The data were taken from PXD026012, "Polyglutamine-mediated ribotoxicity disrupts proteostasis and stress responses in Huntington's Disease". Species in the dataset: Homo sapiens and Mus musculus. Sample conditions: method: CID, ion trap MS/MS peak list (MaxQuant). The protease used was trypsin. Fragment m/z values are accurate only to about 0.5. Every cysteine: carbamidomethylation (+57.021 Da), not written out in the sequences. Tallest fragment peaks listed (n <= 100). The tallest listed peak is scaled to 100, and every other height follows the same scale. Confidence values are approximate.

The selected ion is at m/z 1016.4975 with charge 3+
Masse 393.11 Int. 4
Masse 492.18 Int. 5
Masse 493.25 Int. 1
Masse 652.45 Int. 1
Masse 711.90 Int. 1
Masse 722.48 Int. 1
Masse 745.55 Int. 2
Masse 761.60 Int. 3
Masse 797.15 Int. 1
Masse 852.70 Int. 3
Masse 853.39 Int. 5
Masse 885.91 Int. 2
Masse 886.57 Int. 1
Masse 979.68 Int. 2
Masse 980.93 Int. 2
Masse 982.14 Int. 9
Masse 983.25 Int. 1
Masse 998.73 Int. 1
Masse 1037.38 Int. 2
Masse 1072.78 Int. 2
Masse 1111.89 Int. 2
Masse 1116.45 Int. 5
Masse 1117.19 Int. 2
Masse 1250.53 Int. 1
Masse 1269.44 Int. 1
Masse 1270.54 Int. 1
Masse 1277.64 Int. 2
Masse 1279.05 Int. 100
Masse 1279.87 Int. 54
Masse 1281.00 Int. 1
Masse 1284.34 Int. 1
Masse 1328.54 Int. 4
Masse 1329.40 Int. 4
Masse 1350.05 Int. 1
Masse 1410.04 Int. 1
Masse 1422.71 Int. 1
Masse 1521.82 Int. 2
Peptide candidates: unidentified
Neutral mass: 3046.471 Da